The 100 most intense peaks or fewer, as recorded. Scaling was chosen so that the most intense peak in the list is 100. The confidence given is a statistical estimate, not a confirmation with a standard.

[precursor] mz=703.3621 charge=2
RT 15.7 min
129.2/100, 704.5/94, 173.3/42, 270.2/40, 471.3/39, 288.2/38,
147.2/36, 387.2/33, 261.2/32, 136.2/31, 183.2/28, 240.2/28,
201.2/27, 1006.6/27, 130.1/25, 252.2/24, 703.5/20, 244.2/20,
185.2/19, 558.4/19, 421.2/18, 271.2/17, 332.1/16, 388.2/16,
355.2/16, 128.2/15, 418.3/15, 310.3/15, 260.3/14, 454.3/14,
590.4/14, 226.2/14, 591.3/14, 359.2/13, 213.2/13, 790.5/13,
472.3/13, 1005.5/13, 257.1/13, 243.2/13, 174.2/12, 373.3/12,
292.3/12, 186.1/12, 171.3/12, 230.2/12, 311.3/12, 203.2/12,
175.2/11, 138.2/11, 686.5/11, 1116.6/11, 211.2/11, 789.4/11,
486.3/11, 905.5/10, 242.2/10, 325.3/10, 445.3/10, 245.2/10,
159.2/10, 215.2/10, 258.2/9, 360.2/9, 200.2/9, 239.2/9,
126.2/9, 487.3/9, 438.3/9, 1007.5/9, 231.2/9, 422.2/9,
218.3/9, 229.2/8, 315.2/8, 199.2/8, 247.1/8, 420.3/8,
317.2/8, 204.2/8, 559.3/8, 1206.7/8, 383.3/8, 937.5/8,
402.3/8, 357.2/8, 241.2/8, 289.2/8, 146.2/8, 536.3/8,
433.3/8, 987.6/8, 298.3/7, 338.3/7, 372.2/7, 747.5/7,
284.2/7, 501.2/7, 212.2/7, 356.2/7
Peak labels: [(129.2, "y1-H2O"), (147.2, "y1"), (173.3, "a2"), (183.2, "b2-H2O"), (201.2, "b2"), (242.2, "y2-H2O"), (243.2, "y2-NH3"), (260.3, "y2 or a3"), (270.2, "b3-H2O"), (288.2, "b3"), (373.3, "a4"), (383.3, "b4-H2O"), (418.3, "y4"), (590.4, "y6"), (789.4, "y8"), (987.6, "y10-H2O"), (1005.5, "y10")]
Top hit: VTSITDAQGDASLK (0.99)
Modified residues: none; Formula: C58H100N16O24; Calculated monoisotopic mass: 1404.7096 Da; Precursor mass error: +0.0 ppm; Intensity explained: 27%; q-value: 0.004; Source protein: Apolipophorins (LOC408961, A0A7M7SQ18); Position in protein: 58-71; Species: Apis mellifera; Precursor neutral mass: 1404.710 Da

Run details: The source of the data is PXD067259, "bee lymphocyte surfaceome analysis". This one is from Apis mellifera. Conditions of this sample: material: hemocytes; extract: cell-surface tryptic shaving peptides. enzyme=trypsin. Mass spectrometer Orbitrap Exploris 240, fragmentation HCD. Fragment masses are of low resolution, good to about 0.5 m/z.